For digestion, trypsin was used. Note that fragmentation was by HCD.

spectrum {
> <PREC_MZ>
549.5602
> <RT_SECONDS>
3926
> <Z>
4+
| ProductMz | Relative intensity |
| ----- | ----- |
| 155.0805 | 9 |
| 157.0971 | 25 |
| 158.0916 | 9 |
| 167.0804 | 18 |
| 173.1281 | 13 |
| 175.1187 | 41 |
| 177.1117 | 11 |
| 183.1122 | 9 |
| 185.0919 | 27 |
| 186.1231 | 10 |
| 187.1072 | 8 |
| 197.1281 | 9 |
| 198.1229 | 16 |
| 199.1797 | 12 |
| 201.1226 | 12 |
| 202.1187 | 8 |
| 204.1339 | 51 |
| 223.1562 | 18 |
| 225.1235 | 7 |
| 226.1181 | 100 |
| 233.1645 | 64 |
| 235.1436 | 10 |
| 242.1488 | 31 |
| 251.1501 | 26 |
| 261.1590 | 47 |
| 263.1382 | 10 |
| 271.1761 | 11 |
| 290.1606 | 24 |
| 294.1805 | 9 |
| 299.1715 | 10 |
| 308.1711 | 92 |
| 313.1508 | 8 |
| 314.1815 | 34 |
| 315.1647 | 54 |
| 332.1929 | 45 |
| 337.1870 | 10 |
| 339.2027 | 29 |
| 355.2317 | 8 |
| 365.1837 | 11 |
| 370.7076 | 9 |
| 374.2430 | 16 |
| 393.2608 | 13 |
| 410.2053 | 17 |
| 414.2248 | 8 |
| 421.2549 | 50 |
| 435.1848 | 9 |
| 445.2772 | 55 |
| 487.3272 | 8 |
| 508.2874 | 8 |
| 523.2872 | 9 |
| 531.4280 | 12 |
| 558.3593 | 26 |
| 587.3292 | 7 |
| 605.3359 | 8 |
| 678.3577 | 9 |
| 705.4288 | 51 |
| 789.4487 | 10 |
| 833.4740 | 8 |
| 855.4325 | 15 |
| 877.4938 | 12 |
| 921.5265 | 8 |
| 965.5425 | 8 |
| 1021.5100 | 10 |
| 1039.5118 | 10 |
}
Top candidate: GLHLPSYSPSPQLIFIIQGK
ID confidence: 99%
Molecular formula: C104H163N25O27 | Theoretical neutral mass: 2194.2150 Da | Precursor mass error: -1.5 ppm | Explained intensity: 50% | Bond coverage: 10 of 19 | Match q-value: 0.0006 | Specificity: one end was not made by the enzyme | Order not fixed by the main ion series: G1-H3, P5-S6, Y7-S8, P9-S10, P11-I14, G19-K20
Marked peaks:
* 308.1711 = b3
* 445.2772 = y4
* 315.1647 = y3-NH3
* 705.4288 = y6
* 204.1339 = y2
* 421.2549 = b4
* 332.1929 = y3
* 314.1815 = y3-H2O
* 339.2027 = int. PQL
* 558.3593 = y5
* 290.1606 = b3-H2O
* 410.2053 = int. PSPQ
* 374.2430 = int. LIF
* 855.4325 = b8
* 393.2608 = a4
* 1039.5118 = b10
* 299.1715 = int. IQG
* 186.1231 = y2-H2O
* 1021.5100 = b10-H2O
* 435.1848 = int. PSYS
* 523.2872 = int. PSPQL
* 605.3359 = b6
* 355.2317 = int. QLI
* 187.1072 = y2-NH3
* 487.3272 = int. LIFI
* 313.1508 = int. SPQ
* 587.3292 = b6-H2O